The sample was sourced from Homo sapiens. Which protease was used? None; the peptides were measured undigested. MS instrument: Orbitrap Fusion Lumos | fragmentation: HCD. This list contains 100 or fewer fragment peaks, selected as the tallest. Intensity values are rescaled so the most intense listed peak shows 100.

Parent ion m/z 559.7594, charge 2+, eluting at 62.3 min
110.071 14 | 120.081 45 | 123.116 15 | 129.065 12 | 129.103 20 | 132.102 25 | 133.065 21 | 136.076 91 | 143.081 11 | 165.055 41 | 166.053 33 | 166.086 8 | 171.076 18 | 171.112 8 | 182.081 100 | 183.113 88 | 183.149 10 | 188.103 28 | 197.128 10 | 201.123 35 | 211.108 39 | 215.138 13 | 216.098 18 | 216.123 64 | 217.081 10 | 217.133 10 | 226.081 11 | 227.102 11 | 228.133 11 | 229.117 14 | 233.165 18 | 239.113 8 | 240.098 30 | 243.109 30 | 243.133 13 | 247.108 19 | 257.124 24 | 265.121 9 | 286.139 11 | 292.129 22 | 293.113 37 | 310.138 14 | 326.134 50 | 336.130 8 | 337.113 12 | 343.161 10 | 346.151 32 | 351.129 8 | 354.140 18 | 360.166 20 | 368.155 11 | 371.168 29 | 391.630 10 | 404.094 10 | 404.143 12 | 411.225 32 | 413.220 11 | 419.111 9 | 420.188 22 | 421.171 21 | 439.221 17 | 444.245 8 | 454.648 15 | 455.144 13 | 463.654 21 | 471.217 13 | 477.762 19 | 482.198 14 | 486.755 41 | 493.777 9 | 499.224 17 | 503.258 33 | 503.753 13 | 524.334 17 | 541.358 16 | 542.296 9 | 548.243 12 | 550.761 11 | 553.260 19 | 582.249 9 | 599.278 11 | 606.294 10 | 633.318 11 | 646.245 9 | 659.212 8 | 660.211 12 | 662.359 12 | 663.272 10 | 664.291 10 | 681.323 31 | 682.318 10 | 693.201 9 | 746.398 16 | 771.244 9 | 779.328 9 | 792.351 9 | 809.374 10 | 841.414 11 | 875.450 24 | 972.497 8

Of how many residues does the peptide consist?
9 residues in total.

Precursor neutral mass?
1117.504 Da, from (m/z − 1.00728) × 2.

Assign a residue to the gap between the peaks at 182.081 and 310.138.
Gap 128.057: glutamine (Q), residue mass 128.059.

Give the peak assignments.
[(182.081, "y1"), (310.138, "y2"), (211.108, "b2"), (326.134, "b3"), (439.221, "b4"), (553.260, "b5"), (681.323, "b6"), (809.374, "b7"), (292.129, "y2-H2O"), (293.113, "y2-NH3"), (420.188, "y3-H2O"), (421.171, "y3-NH3"), (548.243, "y4-H2O"), (663.272, "y5-NH3"), (664.291, "b6-NH3"), (792.351, "b7-NH3"), (183.113, "a2"), (411.225, "a4"), (550.761, "p-H2O 2+"), (343.161, "internal DLN"), (371.168, "internal NQQ"), (471.217, "internal DLNQ"), (499.224, "internal NQQQ"), (136.076, "immonium Y")]

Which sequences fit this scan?
- [Gln->pyro-Glu]-QVDLNQQQY, almost certain, 99%

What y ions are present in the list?
y1 and y2.

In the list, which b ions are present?
b2, b3, b4, b5, b6 and b7.